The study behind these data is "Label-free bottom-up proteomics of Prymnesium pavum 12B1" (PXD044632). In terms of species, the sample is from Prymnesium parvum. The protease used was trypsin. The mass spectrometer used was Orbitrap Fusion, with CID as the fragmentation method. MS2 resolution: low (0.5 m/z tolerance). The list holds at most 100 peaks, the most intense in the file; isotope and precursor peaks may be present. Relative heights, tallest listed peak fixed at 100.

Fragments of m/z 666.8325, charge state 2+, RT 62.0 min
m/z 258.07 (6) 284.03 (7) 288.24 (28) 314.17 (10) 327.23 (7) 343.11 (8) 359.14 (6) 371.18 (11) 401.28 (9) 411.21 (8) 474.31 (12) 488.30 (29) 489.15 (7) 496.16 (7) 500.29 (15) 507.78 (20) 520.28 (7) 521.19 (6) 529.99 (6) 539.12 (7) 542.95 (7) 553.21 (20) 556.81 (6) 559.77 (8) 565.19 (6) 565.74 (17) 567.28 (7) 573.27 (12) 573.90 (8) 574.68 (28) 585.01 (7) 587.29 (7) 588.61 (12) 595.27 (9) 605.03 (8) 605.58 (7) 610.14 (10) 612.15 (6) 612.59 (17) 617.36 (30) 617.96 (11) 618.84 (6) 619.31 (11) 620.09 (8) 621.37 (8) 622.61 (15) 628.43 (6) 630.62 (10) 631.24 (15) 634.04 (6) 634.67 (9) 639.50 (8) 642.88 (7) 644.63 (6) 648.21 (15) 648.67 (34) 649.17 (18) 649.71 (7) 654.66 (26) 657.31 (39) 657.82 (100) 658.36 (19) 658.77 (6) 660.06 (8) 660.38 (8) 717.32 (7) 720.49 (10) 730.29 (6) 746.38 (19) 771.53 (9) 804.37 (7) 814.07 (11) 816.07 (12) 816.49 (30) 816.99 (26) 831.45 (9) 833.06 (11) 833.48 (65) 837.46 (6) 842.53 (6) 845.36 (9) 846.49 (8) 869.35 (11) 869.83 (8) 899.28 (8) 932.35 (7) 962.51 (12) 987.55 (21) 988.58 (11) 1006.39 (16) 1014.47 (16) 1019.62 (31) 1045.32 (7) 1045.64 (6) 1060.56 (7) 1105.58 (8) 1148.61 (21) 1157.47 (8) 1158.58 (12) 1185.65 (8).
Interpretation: LAEGESEESLLR (confidence 99%)
Mass error: -4.8 ppm
Share of listed intensity explained: 35%
Bond coverage: 10 of 11
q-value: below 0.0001
Protein match: Phosphatidylinositol 3-kinase (AB1Y20_003170, A0AB34JDJ2)
Location: 182-193
Organism: Prymnesium parvum
Neutral mass: 1331.650 Da
Ions assigned:
  288.24 y(2)
  314.17 b(3)
  371.18 b(4)
  401.28 y(3)
  488.30 y(4)
  489.15 y(4) isotope
  500.29 b(5)
  587.29 b(6)
  617.36 y(5)
  657.82 p-H2O++
  746.38 y(6)
  816.49 y(7)-NH3
  833.48 y(7)
  845.36 b(8)
  932.35 b(9)
  962.51 y(8)
  1019.62 y(9)
  1045.64 b(10)
  1148.61 y(10)
  1158.58 b(11)